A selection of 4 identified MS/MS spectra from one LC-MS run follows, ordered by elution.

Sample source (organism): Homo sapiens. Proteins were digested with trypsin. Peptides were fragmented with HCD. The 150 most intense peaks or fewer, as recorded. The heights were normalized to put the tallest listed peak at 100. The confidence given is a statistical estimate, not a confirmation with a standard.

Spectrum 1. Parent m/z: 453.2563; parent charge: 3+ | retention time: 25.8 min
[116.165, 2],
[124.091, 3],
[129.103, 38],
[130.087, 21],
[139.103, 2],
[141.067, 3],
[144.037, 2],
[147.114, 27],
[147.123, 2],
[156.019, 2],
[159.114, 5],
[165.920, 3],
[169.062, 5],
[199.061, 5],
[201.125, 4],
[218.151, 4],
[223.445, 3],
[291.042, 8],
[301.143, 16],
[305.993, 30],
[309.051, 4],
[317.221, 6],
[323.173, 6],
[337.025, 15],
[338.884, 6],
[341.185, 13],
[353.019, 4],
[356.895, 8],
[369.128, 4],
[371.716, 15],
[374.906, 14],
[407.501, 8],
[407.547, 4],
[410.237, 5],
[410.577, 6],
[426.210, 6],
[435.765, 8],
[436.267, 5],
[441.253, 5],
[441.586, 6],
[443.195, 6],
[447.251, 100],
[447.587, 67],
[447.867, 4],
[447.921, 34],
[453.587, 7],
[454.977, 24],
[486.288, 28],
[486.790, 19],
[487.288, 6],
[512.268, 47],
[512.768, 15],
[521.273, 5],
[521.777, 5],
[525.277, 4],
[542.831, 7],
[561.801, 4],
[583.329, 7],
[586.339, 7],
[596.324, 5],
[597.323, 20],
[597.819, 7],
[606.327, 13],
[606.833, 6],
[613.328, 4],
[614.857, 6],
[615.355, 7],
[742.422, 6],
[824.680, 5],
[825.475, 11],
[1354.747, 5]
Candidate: EGSLTKGRPDVAK [very high, 99%]
Calculated mass: 1356.7361 Da
Protein's organism: Homo sapiens
Order not shown by the fragments: G2-S3, G7-D10
Assigned peaks: y1 at 147.114 | y2 at 218.151 | y3 at 317.221 | y3(2+) at 159.114 | y7 at 742.422 | y7(2+) at 371.716 | y8(2+) at 435.765 | y9(2+) at 486.288 | y10(2+) at 542.831 | y12(2+) at 614.857 | b10(2+) at 521.273 | b12(2+) at 606.327 | y1-H2O at 129.103 | y1-NH3 at 130.087 | y2-NH3 at 201.125 | b2-H2O at 169.062 | b11-H2O(2+) at 561.801 | b12-H2O(2+) at 597.323 | precursor-H2O(3+) at 447.251 | int. GRPD at 426.210 | y8(2+) isotope at 436.267 | precursor-H2O(3+) isotope at 447.587 | precursor-H2O(3+) 2nd isotope at 447.921 | y9(2+) isotope at 486.790 | y9(2+) 2nd isotope at 487.288 | b10(2+) isotope at 521.777 | b12(2+) isotope at 606.833 | y12(2+) isotope at 615.355

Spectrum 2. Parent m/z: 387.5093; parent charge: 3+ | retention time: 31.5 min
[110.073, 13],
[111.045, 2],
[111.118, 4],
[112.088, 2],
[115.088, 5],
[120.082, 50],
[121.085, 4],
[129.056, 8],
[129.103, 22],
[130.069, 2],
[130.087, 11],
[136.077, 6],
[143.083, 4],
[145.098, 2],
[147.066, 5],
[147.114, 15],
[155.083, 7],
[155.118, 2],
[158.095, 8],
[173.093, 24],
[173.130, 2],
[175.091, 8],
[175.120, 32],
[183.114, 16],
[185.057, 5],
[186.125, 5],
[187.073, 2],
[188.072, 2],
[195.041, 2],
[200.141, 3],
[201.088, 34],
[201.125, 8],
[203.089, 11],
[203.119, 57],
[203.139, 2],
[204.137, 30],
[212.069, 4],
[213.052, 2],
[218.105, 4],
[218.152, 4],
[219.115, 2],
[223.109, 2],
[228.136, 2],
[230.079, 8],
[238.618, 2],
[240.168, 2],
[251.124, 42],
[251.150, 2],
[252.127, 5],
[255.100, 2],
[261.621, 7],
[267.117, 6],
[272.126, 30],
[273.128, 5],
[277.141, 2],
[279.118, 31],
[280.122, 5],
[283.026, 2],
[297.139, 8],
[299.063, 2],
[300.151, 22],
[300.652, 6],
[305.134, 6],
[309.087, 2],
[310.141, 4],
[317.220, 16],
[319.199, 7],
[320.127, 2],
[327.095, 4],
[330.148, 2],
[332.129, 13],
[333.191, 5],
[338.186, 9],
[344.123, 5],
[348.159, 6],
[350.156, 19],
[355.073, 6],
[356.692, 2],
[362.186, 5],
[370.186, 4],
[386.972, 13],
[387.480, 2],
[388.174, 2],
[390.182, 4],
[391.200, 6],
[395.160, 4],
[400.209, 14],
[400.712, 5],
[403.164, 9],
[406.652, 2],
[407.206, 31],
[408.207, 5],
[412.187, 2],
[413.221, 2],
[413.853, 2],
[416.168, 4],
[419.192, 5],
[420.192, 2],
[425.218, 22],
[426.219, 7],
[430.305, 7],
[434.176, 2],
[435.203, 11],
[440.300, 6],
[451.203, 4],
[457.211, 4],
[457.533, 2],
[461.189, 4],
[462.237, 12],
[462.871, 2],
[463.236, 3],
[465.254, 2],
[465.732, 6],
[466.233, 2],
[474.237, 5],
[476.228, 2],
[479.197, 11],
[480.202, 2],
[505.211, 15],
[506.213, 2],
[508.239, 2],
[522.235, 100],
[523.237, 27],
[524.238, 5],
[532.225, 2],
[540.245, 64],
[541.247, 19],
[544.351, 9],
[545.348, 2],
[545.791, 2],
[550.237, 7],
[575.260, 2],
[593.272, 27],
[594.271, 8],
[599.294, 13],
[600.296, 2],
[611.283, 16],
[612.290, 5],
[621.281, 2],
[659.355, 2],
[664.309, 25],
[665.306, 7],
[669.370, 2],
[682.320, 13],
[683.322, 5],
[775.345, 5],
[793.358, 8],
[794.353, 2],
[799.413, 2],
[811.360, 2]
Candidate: FMAEAADSYR [very high, 99%]
Calculated mass: 1159.4968 Da
Protein's organism: Homo sapiens
Order not shown by the fragments: F1-M2
Assigned peaks: y1 at 175.120 | y2 at 338.186 | y3 at 425.218 | y4 at 540.245 | y5 at 611.283 | y6 at 682.320 | y7 at 811.360 | b2 at 279.118 | b3 at 350.156 | b4 at 479.197 | b5 at 550.237 | b6 at 621.281 | y1-NH3 at 158.095 | y3-H2O at 407.206 | y4-H2O at 522.235 | y4-H2O(2+) at 261.621 | y5-H2O at 593.272 | y5-H2O(2+) at 297.139 | y6-H2O at 664.309 | y7-H2O at 793.358 | b4-H2O at 461.189 | b5-H2O at 532.225 | a2 at 251.124 | a4 at 451.203 | int. AA-CO at 115.088 | int. AA at 143.083 | int. AE-CO at 173.093 | int. AD at 187.073 | int. AE at 201.088 | int. AEA at 272.126 | int. MAE at 332.129 | int. MAEA at 403.164 | imm R-NH3 at 112.088 | imm F at 120.082 | imm Y at 136.077 | imm F isotope at 121.085 | a2 isotope at 252.127 | int. AEA isotope at 273.128 | b2 isotope at 280.122 | y3-H2O isotope at 408.207 | y3 isotope at 426.219 | b4 isotope at 480.202 | y4-H2O isotope at 523.237 | y4-H2O 2nd isotope at 524.238 | y4 isotope at 541.247 | y5-H2O isotope at 594.271 | y5 isotope at 612.290 | y6-H2O isotope at 665.306 | y6 isotope at 683.322

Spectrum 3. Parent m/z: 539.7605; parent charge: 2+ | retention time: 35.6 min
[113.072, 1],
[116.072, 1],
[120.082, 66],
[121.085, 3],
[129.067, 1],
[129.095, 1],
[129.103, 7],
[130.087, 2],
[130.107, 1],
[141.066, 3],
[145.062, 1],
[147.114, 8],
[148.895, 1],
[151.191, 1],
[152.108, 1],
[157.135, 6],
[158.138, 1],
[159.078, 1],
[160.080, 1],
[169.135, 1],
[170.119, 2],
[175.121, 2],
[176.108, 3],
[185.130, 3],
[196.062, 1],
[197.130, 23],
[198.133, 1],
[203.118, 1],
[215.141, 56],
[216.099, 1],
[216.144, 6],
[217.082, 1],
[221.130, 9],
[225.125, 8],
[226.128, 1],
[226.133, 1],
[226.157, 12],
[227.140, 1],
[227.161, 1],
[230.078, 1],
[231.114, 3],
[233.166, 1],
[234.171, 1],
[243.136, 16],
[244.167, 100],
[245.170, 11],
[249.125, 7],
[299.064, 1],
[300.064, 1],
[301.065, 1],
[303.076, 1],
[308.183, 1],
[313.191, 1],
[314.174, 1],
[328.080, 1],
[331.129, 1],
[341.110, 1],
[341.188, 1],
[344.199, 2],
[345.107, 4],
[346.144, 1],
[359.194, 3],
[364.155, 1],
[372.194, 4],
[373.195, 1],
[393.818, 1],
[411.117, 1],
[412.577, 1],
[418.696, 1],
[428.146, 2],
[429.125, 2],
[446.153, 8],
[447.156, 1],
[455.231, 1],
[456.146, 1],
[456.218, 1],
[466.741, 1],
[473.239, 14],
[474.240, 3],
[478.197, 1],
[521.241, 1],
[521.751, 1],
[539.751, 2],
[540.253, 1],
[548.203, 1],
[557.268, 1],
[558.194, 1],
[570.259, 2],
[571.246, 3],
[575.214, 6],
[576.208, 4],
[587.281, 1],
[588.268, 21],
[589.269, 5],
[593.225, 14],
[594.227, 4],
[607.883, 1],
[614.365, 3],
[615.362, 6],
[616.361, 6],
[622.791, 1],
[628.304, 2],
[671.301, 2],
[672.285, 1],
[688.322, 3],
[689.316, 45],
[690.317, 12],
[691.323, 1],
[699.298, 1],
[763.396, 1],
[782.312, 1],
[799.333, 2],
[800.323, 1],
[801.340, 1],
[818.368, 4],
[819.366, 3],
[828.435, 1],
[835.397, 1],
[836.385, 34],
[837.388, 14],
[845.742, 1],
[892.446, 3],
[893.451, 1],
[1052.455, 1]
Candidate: ELFTN(deam)NDPK [very high, 98%]
Calculated mass: 1077.4979 Da
Protein's organism: Homo sapiens
Order not shown by the fragments: E1-L2
Assigned peaks: y1 at 147.114 | y2 at 244.167 | y3 at 359.194 | y4 at 473.239 | y5 at 588.268 | y6 at 689.316 | y7 at 836.385 | y7(2+) at 418.696 | b2 at 243.136 | y1-H2O at 129.103 | y1-NH3 at 130.087 | y2-H2O at 226.157 | y2-NH3 at 227.140 | y3-H2O at 341.188 | y4-H2O at 455.231 | y5-H2O at 570.259 | y5-NH3 at 571.246 | y6-H2O at 671.301 | y6-NH3 at 672.285 | y7-H2O at 818.368 | b2-H2O at 225.125 | b3-H2O at 372.194 | a2 at 215.141 | int. TN(deam) at 217.082 | int. FT-CO at 221.130 | int. N(deam)N at 230.078 | int. FT-H2O at 231.114 | int. FT at 249.125 | int. TN(deam)N at 331.129 | int. N(deam)ND at 345.107 | int. FTN(deam)-H2O at 346.144 | int. FTN(deam) at 364.155 | int. TN(deam)ND at 446.153 | int. FTN(deam)N at 478.197 | imm F at 120.082 | imm F isotope at 121.085 | y1-H2O isotope at 130.107 | a2 isotope at 216.144 | b2-H2O isotope at 226.128 | y2-H2O isotope at 227.161 | y2 isotope at 245.170 | b3-H2O isotope at 373.195 | int. TN(deam)ND isotope at 447.156 | y4 isotope at 474.240 | y5 isotope at 589.269 | y6 isotope at 690.317 | y6 2nd isotope at 691.323 | y7-H2O isotope at 819.366 | y7 isotope at 837.388

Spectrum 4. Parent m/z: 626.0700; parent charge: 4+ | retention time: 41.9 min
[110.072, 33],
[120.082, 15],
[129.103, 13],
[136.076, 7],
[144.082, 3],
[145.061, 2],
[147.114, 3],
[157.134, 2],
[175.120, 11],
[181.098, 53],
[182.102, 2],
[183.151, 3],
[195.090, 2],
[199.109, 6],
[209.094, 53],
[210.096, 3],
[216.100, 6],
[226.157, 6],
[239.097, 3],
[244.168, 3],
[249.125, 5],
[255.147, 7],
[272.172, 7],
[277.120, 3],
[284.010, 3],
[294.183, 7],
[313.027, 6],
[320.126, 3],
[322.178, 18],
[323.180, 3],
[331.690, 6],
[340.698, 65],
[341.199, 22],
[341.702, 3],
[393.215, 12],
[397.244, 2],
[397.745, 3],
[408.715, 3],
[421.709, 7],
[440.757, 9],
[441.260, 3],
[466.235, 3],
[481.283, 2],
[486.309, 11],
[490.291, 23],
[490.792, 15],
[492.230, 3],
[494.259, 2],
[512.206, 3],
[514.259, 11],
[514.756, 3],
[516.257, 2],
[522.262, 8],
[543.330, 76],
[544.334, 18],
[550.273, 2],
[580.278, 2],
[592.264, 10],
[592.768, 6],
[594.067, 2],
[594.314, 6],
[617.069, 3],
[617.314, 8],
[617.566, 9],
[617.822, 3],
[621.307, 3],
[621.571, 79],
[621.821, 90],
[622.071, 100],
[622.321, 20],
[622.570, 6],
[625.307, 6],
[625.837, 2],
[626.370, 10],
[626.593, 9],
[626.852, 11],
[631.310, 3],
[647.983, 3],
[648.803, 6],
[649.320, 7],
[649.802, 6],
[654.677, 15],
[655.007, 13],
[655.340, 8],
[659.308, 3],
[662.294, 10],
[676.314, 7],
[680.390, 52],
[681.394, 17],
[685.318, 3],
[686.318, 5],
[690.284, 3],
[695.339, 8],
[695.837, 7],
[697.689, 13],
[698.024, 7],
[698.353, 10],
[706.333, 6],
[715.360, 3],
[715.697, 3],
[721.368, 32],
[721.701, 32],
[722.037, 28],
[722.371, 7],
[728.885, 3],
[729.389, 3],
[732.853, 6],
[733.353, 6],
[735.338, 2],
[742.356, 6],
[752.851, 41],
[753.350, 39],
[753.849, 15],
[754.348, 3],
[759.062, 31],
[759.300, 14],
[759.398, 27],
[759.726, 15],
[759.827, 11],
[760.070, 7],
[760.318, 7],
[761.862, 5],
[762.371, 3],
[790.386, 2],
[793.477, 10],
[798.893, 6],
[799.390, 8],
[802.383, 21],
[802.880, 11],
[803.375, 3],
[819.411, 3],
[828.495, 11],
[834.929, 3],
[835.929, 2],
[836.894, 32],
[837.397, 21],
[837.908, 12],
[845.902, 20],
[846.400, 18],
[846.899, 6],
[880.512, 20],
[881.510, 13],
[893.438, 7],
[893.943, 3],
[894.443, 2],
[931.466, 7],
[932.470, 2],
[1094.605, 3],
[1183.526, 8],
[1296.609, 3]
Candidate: (ac)-SPLAEHRPDAYQDVSIHGTLPR [high, 90%]
Calculated mass: 2500.2459 Da
Protein's organism: Homo sapiens
Order not shown by the fragments: S1-P2, H6-R7, P8-D9, A10-Q12, T19-L20
Assigned peaks: y1 at 175.120 | y2 at 272.172 | y4 at 486.309 | y5 at 543.330 | y6 at 680.390 | y6(2+) at 340.698 | y7 at 793.477 | y7(2+) at 397.244 | y8 at 880.512 | y8(2+) at 440.757 | y9(2+) at 490.291 | y10 at 1094.605 | y13(2+) at 728.885 | y15(2+) at 834.929 | y17(3+) at 654.677 | y18(3+) at 697.689 | y19(3+) at 721.368 | y20(3+) at 759.062 | b13(2+) at 761.862 | y2-NH3 at 255.147 | y6-H2O(2+) at 331.690 | y9-H2O(2+) at 481.283 | b2-H2O at 209.094 | b3-H2O at 322.178 | b4-H2O at 393.215 | b5-H2O at 522.262 | b9-H2O(2+) at 514.259 | b10-NH3(2+) at 550.273 | b11-H2O(2+) at 631.310 | b12-H2O(2+) at 695.339 | b13-H2O(2+) at 752.851 | b14-H2O(2+) at 802.383 | b15-H2O(2+) at 845.902 | a2 at 199.109 | precursor-H2O(4+) at 621.571 | precursor-NH3(4+) at 621.821 | int. HG at 195.090 | imm H at 110.072 | imm Y at 136.076 | b2-H2O isotope at 210.096 | b3-H2O isotope at 323.180 | y6(2+) isotope at 341.199 | y6(2+) 2nd isotope at 341.702 | y8(2+) isotope at 441.260 | y9(2+) isotope at 490.792 | b9-H2O(2+) isotope at 514.756 | y5 isotope at 544.334 | precursor-NH3(4+) isotope at 622.071 | precursor-NH3(4+) 2nd isotope at 622.321 | precursor-NH3(4+) 3rd isotope at 622.570 | y17(3+) isotope at 655.007 | y17(3+) 2nd isotope at 655.340 | y6 isotope at 681.394 | b12-H2O(2+) isotope at 695.837 | y18(3+) isotope at 698.024 | y18(3+) 2nd isotope at 698.353 | y19(3+) isotope at 721.701 | y19(3+) 2nd isotope at 722.037 | y19(3+) 3rd isotope at 722.371 | y13(2+) isotope at 729.389 | b13-H2O(2+) isotope at 753.350 | b13-H2O(2+) 2nd isotope at 753.849 | b13-H2O(2+) 3rd isotope at 754.348 | y20(3+) isotope at 759.398 | y20(3+) 2nd isotope at 759.726 | b14-H2O(2+) isotope at 802.880 | b14-H2O(2+) 2nd isotope at 803.375 | b15-H2O(2+) isotope at 846.400 | b15-H2O(2+) 2nd isotope at 846.899 | y8 isotope at 881.510